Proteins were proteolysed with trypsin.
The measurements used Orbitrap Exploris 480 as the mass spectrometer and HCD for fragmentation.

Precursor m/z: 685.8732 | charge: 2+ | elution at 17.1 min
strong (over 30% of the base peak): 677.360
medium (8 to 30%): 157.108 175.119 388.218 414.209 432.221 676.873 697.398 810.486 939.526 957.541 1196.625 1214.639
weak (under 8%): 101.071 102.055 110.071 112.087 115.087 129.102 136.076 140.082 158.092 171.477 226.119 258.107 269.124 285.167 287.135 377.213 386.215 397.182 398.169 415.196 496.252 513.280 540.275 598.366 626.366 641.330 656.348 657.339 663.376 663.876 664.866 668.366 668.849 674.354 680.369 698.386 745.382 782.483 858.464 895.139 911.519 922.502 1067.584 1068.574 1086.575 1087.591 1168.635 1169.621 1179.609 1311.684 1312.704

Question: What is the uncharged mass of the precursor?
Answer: Mass (neutral) 1369.732 Da, computed as (m/z − 1.00728) × 2.

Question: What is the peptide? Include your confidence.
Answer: RQEVIALEQER
Est. probability: 99%

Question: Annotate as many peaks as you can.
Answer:
- y1, 175.12
- y3, 432.22
- y5, 674.35
- y6, 745.38
- y7, 858.46
- y8, 957.54
- y9, 1086.58
- y10, 1214.64
- b2, 285.17
- b3, 414.21
- b4, 513.28
- b5, 626.37
- b6, 697.40
- b7, 810.49
- b8, 939.53
- b9, 1067.58
- b10, 1196.63
- y1-H2O, 157.11
- y1-NH3, 158.09
- y2-NH3, 287.14
- y3-NH3, 415.20
- y9-H2O, 1068.57
- b3-NH3, 397.18
- b4-NH3, 496.25
- b6-NH3, 680.37
- b8-NH3, 922.50
- b10-NH3, 1179.61
- a3, 386.22
- a5, 598.37
- a7, 782.48
- a10, 1168.64
- prec-H2O 2+, 676.87
- prec-NH3 2+, 677.36
- int(QE), 258.11
- Imm-Q, 101.07
- Imm-E, 102.06
- Imm-R-NH3, 112.09

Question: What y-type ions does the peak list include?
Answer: y1, y3, y5, y6, y7, y8, y9 and y10.

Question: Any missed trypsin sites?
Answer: Uncut after R1; total 1.

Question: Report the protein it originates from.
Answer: Outer membrane chaperone Skp (OmpH) (Amuc_0405, B2UND1), residues 101 to 111.